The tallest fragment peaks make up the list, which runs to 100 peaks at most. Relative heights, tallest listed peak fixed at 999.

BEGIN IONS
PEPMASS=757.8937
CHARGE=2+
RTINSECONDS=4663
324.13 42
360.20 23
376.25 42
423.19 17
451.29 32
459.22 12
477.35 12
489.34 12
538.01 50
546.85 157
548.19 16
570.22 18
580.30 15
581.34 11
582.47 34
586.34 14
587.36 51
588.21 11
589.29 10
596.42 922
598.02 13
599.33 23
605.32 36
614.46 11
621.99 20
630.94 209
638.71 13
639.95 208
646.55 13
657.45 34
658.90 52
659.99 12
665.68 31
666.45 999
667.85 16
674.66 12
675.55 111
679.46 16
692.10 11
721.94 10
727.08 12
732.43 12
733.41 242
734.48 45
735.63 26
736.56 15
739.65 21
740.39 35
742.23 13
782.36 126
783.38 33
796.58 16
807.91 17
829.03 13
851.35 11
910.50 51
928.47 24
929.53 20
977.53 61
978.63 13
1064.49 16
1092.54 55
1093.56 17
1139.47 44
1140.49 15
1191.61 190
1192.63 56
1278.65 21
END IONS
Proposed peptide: [TMTpro]-ATQQPFDVSAF, probability 99%
Modified residues: a TMTpro tag on the N-terminus
Matched intensity: 25%
Bonds covered: 7 of 10
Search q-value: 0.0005
Protein's organism: Homo sapiens
Cleavage: one end was not made by the enzyme
Assignments: y3+ 324.13; b1+ 376.25; b3-H2O+ 587.36; b3-H2O+ isotope 588.21; b3+ 605.32; b4+ 733.41; b4+ isotope 734.48; y7+ 782.36; y7+ isotope 783.38; y8+ 910.50; b6+ 977.53; b6+ isotope 978.63; b7+ 1092.54; b7+ isotope 1093.56; y10+ 1139.47; y10+ isotope 1140.49; b8+ 1191.61; b8+ isotope 1192.63; b9+ 1278.65

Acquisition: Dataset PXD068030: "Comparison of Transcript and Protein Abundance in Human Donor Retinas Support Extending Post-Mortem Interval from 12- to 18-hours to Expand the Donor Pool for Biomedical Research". Sample origin: Homo sapiens. Sample details: material: retina (macular punch inferior to fovea); mixed in multiplex: post-mortem interval 12 h and 18 h, 7 donors; fraction: high pH fraction 22% acetonitrile. Protease: trypsin. Precursors were fragmented using CID; instrument: Orbitrap Eclipse. Fragments were measured at unit resolution, so match them within 0.5 m/z.